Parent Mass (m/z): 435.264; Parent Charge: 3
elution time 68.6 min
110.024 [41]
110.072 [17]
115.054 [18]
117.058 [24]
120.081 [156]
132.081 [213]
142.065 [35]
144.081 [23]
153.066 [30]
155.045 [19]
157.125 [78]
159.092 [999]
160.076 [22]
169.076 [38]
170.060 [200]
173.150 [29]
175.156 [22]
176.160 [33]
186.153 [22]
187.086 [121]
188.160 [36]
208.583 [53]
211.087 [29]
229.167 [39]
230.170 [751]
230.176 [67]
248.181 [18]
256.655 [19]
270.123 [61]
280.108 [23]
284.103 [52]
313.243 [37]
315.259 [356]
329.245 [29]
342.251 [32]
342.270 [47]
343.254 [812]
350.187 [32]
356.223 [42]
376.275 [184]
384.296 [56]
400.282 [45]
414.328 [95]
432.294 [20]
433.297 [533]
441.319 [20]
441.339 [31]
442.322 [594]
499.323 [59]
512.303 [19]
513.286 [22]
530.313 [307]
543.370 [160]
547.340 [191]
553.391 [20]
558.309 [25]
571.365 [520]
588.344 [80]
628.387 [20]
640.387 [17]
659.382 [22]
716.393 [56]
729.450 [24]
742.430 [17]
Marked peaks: 159.092 immonium W; 343.254 b1; 230.170 tag ion; 442.322 b2; 433.297 y2; 571.365 b3; 315.259 a1; 530.313 y3-NH3; 547.340 y3; 376.275 y1; 543.370 a3; 414.328 a2; 716.393 y4-NH3
Ranking:
* (+229.16)-IVEWNGK(+229.16) [near certain, 99%]
PTMs: a TMT 6/10/11-plex tag on the N-terminus and a TMT 6/10/11-plex tag on K7; Theoretical neutral mass: 1302.7702 Da; Neutral mass: 1302.770 Da; Order not fixed by the main ion series: none

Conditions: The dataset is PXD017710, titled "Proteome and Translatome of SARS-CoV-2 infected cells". The specimen is from Homo sapiens. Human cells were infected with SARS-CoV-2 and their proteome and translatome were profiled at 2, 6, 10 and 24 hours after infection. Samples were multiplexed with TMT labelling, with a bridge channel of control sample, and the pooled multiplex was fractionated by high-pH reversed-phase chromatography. Conditions of this sample: run type: fraction series; material: cells; fraction: 6. Proteins were subjected to digestion with trypsin. Recorded with HCD fragmentation (instrument: Q Exactive HF).